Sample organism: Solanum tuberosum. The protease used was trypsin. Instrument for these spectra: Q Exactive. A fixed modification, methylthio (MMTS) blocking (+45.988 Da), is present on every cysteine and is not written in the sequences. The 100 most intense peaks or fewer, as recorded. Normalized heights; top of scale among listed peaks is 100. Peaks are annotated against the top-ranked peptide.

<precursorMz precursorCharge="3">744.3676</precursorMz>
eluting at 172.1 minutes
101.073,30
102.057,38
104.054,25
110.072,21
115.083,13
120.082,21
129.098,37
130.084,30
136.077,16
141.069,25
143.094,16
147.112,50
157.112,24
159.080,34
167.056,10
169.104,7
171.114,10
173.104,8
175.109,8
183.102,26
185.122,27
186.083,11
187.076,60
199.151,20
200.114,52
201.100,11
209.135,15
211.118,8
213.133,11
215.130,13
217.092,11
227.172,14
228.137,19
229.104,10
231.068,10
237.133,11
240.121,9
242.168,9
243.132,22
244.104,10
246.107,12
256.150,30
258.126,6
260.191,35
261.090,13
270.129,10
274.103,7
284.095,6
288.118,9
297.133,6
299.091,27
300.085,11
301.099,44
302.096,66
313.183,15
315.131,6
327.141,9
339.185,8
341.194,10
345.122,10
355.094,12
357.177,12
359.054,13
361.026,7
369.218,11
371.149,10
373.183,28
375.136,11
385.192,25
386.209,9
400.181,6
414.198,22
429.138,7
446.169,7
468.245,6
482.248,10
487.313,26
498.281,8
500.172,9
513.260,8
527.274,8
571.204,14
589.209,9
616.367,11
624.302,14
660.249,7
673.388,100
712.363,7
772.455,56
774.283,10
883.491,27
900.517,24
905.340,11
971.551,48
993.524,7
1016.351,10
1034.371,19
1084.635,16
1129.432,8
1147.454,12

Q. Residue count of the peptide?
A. The peptide is 21 residues long.

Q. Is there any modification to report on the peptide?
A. None to report.

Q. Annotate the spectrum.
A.
147.112	y(1)
616.367	y(5)
673.388	y(6)
772.455	y(7)
900.517	y(8)
971.551	y(9)
1084.635	y(10)
302.096	b(3)
589.209	b(6)
660.249	b(7)
774.283	b(8)
905.340	b(9)
1034.371	b(10)
1147.454	b(11)
130.084	y(1)-NH3
883.491	y(8)-NH3
571.204	b(6)-H2O
1016.351	b(10)-H2O
1129.432	b(11)-H2O
274.103	a(3)
288.118	internal ASE
315.131	internal EAN
357.177	internal ENL
400.181	internal VGEN
414.198	internal QVGE
446.169	internal EANM
104.054	imm. M

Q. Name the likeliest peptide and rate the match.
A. ADDASEANMELLAQVGENLLK [0.99]

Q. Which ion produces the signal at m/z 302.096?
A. m/z 302.096 is assigned as b(3), that is, the first 3 residues (ADD), charge 1+.

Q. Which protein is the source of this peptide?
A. Patatin group A-3 (Q2MY58), residues 332 to 352 (other genes whose proteins hold it: 41).